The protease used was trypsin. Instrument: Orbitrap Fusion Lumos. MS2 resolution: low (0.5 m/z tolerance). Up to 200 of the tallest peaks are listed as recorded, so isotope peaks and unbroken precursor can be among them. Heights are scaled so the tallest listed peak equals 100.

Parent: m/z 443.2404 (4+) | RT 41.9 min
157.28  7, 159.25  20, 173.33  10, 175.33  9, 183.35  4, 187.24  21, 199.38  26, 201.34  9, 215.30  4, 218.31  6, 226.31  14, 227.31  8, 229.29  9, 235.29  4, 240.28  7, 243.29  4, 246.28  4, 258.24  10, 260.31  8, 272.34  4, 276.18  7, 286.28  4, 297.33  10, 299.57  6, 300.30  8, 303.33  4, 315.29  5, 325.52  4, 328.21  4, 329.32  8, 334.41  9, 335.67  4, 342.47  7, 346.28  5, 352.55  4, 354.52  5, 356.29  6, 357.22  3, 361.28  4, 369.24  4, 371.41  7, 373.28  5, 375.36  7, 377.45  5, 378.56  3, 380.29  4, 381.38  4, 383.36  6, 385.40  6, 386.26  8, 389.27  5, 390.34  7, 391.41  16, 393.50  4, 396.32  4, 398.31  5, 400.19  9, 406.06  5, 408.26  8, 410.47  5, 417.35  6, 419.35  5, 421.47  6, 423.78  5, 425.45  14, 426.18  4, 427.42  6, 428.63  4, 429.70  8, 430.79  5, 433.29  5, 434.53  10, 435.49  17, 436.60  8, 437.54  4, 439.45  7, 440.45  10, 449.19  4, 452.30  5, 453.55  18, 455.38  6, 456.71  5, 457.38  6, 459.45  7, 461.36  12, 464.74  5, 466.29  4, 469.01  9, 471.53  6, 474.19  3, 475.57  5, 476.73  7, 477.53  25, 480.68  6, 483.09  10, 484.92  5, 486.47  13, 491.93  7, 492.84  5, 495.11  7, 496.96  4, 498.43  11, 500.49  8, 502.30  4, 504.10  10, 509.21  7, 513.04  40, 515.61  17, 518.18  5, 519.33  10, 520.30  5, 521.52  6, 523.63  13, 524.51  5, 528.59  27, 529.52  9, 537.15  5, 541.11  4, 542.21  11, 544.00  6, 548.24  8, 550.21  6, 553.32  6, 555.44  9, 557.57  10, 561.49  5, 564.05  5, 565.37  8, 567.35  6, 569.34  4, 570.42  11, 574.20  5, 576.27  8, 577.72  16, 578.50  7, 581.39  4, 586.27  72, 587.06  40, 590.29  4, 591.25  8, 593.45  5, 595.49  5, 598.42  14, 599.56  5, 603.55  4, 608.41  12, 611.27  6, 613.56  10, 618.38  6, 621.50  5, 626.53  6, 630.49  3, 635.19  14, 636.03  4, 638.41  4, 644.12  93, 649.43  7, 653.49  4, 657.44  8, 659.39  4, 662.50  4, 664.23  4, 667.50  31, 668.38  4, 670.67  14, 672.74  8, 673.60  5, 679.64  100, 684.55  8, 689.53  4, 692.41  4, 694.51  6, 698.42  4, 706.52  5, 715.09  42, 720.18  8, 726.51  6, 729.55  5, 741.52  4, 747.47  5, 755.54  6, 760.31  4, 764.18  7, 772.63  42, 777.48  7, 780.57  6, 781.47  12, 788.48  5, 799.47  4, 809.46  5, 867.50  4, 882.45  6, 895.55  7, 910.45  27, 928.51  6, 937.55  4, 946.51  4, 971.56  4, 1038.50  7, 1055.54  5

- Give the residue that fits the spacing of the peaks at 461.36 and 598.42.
  Observed difference: 137.06. Matching residue: histidine (H). Residue mass: 137.06.

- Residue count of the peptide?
  16 residues in total.

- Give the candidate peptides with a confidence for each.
  LLDAADFAARKHASQR 99%

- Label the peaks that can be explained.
  453.55: y(12)+++, 461.36: y(4)+, 477.53: y(8)++, 513.04: y(9)++, 515.61: y(14)+++, 586.27: y(10)++, 598.42: y(5)+, 599.56: y(5)+ M+1, 644.12: y(11)++, 679.64: y(12)++, 715.09: y(13)++, 772.63: y(14)++

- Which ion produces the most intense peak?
  The peak at m/z 679.64 is y(12)++: the last 12 residues (ADFAARKHASQR), charge 2+.

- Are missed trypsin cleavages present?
  Number missed: 2, directly after R10 and K11.

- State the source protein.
  Guanosine-3',5'-bis(diphosphate) 3'-pyrophosphohydrolase MESH1 (HDDC3, A0A6J0VEI3), residues 9 to 24.

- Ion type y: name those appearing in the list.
  y4, y5, y8, y9, y10, y11, y12, y13 and y14.